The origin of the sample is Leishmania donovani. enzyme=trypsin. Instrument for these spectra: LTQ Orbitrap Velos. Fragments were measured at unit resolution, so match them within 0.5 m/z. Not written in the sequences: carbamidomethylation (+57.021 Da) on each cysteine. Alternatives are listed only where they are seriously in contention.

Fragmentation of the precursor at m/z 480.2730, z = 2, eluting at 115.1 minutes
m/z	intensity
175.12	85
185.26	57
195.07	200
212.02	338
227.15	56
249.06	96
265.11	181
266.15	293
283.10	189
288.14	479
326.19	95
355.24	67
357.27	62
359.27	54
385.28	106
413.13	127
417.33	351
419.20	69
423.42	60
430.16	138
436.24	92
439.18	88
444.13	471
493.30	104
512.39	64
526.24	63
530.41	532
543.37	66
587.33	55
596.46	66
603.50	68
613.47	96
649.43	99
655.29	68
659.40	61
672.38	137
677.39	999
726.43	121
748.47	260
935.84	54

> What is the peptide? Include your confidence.
NPAFLELR - firm

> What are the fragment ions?
y5 677.39; y4 530.41; y2 288.14; y3 417.33; b2 212.02; b3-NH3 266.15; y6 748.47; b2-NH3 195.07; b3 283.10; b3-H2O 265.11; b4 430.16; b6 672.38; b4-NH3 413.13; y1 175.12; b6-NH3 655.29; b5 543.37; y4-H2O 512.39; b5-NH3 526.24; y5-H2O 659.40; y7(2+) 423.42